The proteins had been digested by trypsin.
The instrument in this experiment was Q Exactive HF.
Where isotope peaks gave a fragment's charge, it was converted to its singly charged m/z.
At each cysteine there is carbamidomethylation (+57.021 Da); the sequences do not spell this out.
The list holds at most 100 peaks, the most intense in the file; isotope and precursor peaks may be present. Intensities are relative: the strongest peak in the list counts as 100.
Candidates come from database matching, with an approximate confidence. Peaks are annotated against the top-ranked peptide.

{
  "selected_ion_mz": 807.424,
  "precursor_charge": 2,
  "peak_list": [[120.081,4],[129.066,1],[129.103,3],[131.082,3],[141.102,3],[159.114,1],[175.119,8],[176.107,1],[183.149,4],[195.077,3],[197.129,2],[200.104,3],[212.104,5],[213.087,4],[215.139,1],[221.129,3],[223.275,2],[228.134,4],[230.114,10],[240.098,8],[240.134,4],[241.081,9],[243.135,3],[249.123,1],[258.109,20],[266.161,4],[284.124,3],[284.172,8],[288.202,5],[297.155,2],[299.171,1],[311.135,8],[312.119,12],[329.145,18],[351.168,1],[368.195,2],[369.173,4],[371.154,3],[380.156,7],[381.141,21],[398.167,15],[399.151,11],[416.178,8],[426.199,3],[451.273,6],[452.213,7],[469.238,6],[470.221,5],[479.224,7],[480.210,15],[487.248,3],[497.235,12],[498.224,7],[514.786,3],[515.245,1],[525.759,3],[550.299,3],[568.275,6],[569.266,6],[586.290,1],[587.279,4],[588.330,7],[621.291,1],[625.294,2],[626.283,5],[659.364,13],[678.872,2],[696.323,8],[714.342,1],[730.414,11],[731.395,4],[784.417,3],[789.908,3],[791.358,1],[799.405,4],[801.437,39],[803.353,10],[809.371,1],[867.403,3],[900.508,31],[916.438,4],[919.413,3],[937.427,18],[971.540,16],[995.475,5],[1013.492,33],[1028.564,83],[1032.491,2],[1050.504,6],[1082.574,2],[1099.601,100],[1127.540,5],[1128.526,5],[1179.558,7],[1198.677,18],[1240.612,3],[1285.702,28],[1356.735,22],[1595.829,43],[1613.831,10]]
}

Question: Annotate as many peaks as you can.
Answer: 175.119 is y1 +R | 288.202 is y2 +I | 451.273 is y3 +Y | 588.330 is y4 +H | 659.364 is y5 +A | 801.437 is y7 +AA | 900.508 is y8 +V | 971.540 is y9 +A | 1028.564 is y10 +G | 514.786 is y10(2+) | 1099.601 is y11 +A | 550.299 is y11(2+) | 1198.677 is y12 +V | 1285.702 is y13 +S | 1356.735 is y14 +A | 678.872 is y14(2+) | 258.109 is b2 +QE | 329.145 is b3 +A | 416.178 is b4 +S | 515.245 is b5 +V | 586.290 is b6 +A | 714.342 is b8 +GA | 784.417 is y7-17 | 1082.574 is y11-17 | 240.098 is b2-18 | 241.081 is b2-17 | 311.135 is b3-18 | 312.119 is b3-17 | 398.167 is b4-18 | 399.151 is b4-17 | 497.235 is b5-18 | 498.224 is b5-17 | 568.275 is b6-18 | 569.266 is b6-17 | 625.294 is b7-18 | 626.283 is b7-17 | 696.323 is b8-18 | 230.114 is a2 | 487.248 is a5 | 1613.831 is p | 129.066 is internal AG | 200.104 is internal AGA | 228.134 is internal VAG | 299.171 is internal VAGA

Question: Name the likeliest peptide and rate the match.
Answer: QEASVAGAVAAAHYIR
ID confidence: near certain